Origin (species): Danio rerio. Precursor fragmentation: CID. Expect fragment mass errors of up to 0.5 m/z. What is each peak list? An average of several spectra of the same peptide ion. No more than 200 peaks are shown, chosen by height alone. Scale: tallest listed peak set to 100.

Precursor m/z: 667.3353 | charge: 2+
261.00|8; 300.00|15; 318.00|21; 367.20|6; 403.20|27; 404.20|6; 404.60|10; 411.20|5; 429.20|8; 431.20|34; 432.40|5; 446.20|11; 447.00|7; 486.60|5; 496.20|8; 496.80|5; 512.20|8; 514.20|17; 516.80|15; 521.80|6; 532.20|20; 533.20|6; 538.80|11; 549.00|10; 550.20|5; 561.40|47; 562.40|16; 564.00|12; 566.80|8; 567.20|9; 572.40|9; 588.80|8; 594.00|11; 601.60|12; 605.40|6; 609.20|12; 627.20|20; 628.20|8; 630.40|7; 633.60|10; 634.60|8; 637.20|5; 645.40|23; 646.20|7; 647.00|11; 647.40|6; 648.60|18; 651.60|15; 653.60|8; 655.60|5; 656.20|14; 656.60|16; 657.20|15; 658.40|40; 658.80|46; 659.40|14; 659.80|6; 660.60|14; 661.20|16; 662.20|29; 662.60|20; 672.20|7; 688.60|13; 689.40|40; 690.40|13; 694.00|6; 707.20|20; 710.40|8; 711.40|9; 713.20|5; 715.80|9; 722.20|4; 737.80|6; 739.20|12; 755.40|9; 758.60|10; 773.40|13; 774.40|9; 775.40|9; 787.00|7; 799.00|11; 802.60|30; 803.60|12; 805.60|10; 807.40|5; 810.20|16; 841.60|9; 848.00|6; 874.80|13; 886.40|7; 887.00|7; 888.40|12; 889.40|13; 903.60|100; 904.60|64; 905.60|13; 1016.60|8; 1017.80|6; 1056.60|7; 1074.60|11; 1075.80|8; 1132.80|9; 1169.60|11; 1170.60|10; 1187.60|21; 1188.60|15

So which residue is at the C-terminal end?
Lysine, symbol K.

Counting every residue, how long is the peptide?
Residue count: 11.

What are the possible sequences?
* DSDITLQDWLK - very strong

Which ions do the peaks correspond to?
446.20 is y3; 561.40 is y4; 689.40 is y5; 802.60 is y6; 903.60 is y7; 1016.60 is y8; 318.00 is b3; 431.20 is b4; 532.20 is b5; 645.40 is b6; 773.40 is b7; 888.40 is b8; 1074.60 is b9; 1187.60 is b10; 429.20 is y3-17; 300.00 is b3-18; 514.20 is b5-18; 755.40 is b7-18; 1056.60 is b9-18; 1169.60 is b10-18; 403.20 is a4; 658.80 is precursor-18^2; 432.40 is b4 M+1; 533.20 is b5 M+1; 562.40 is y4 M+1; 690.40 is y5 M+1; 803.60 is y6 M+1; 904.60 is y7 M+1; 1188.60 is b10 M+1

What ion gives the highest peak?
The peak at m/z 903.60 is y7: the last 7 residues (TLQDWLK), charge 1+.

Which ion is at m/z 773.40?
Assignment for m/z 773.40: b7, i.e. the first 7 residues (DSDITLQ), charge 1+.

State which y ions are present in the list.
y3, y4, y5, y6, y7 and y8.